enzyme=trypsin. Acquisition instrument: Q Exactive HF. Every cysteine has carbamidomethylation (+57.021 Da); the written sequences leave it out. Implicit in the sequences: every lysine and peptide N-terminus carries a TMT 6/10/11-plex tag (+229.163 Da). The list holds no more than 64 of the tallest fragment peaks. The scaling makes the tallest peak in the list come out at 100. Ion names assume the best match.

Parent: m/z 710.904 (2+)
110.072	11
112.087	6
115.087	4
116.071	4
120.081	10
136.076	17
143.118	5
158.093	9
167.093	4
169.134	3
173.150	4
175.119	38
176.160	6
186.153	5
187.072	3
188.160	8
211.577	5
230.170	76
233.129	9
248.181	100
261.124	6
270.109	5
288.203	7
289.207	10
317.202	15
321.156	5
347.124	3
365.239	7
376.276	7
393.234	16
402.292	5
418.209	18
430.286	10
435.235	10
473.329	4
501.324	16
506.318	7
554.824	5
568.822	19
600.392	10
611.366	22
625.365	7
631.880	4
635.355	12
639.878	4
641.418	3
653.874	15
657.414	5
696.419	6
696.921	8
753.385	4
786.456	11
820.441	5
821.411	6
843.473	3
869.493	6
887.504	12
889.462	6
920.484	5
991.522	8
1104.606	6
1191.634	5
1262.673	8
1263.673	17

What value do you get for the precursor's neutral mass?
Evaluating 2 × (m/z − 1.00728) gives 1419.793 Da.

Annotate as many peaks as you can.
mz,ion
175.119,y1
435.235,y3
635.355,y5
821.411,y7
920.484,y8
991.522,y9
1104.606,y10
317.202,b1
430.286,b2
501.324,b3
600.392,b4
657.414,b5
786.456,b6
887.504,b7
158.093,y1-17
321.156,y2-17
418.209,y3-17
869.493,b7-18
289.207,a1
402.292,a2
473.329,a3
112.087,immonium R-17
136.076,immonium Y
230.170,intact tag

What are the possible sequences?
SLAVGETVPYR
Reliability: 99%

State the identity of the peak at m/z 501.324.
For m/z 501.324, the assignment is b3: the first 3 residues (SLA), charge 1+.

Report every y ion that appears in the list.
y1, y3, y5, y7, y8, y9 and y10.